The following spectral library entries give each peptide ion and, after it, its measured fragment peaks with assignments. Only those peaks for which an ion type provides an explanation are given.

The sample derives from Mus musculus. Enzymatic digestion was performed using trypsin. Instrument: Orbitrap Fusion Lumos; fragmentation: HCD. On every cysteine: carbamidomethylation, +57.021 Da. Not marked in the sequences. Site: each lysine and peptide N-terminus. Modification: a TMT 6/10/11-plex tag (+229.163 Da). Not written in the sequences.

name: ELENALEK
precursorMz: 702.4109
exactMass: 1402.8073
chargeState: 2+
mz        Intensity assignment
230.170   100       cleaved tag
331.218   27        a1
359.213   64        b1
376.276   71        y1
444.302   14        a2
472.297   30        b2
505.318   34        y2
573.344   13        a3
601.339   47        b3
618.402   29        y3
687.388   9         a4
689.439   24        y4
693.405   14        parent-H2O++
693.898   23        parent-NH3++
715.382   58        b4
758.424   19        a5
786.419   59        b5
803.482   39        y5
871.508   7         a6
899.503   43        b6
914.514   6         y6-H2O
932.524   30        y6
1000.552  7         a7
1028.546  38        b7
1045.607  36        y7
END
Estimated confidence: 0.99

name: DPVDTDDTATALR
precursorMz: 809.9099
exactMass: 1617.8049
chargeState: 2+
mz        Intensity assignment
158.092   6         y1-NH3
175.119   35        y1
230.170   38        cleaved tag
271.177   8         y2-NH3
345.197   100       b1
541.318   15        b3
632.373   34        y6
656.345   27        b4
747.400   19        y7
872.420   7         b6
963.473   19        y9
987.446   11        b7
1274.621  12        y12
END
Estimated confidence: 0.99